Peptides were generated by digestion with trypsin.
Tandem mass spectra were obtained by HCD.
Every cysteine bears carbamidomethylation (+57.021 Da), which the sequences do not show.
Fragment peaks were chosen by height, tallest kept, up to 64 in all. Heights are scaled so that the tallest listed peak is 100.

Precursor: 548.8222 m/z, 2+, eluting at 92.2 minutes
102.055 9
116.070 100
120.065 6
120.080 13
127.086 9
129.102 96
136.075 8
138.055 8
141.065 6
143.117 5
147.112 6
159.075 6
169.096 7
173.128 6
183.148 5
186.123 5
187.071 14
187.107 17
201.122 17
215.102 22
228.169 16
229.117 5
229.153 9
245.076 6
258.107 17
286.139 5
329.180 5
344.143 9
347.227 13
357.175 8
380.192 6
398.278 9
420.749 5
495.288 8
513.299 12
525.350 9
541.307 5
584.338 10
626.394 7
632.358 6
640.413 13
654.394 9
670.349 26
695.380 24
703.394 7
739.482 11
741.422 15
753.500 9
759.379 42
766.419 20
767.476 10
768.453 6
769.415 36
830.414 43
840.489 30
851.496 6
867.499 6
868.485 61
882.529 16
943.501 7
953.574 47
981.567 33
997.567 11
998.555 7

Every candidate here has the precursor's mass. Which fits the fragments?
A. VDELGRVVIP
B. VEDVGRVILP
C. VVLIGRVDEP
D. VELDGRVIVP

It's A: VDELGRVVIP.

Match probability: 99%
Explained peaks: 102.055 (imm E), 116.070 (y1+), 187.107 (a2+), 215.102 (b2+), 229.153 (y2+), 344.143 (b3+), 640.413 (y6+), 670.349 (b6+), 741.422 (a7+), 753.500 (y7+), 769.415 (b7+), 840.489 (a8+), 868.485 (b8+), 882.529 (y8+), 953.574 (a9+), 981.567 (b9+), 997.567 (y9+)